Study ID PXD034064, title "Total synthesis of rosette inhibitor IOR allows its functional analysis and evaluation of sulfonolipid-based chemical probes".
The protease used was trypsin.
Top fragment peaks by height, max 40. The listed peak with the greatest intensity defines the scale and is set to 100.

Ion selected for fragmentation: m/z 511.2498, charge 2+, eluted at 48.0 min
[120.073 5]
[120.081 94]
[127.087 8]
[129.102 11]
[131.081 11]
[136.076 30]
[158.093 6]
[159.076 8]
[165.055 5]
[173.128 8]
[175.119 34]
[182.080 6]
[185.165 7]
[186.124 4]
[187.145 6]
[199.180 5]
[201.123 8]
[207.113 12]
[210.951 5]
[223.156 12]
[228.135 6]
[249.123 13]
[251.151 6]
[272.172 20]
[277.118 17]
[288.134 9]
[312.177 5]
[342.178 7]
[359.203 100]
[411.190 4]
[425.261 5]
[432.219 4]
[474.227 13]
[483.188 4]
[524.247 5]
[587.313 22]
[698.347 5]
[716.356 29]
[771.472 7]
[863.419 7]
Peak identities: 175.12 is y1 +R | 359.20 is y3 +PS | 474.23 is y4 +D | 587.31 is y5 +L | 716.36 is y6 +E | 863.42 is y7 +F | 432.22 is y7^2 | 159.08 is b2 +AS | 158.09 is y1-NH3 | 342.18 is y3-NH3 | 698.35 is y6-H2O | 288.13 is b3-H2O | 131.08 is a2 | 249.12 is int. FE-CO | 277.12 is int. FE | 120.08 is immonium F
Peptide call: ASFELDPSR
ID confidence: near certain
Alternatives: n/a
Modifications: none
Molecular formula: C44H68N12O16
Precursor mass error: -2.5 ppm
Explained intensity: 66%
Bonds covered: 6 of 8
Protein: Ras GTPase-activating protein 1-like (PTSG_00450, F2TWI5)
Protein's organism: Salpingoeca rosetta
Precursor neutral mass: 1020.485 Da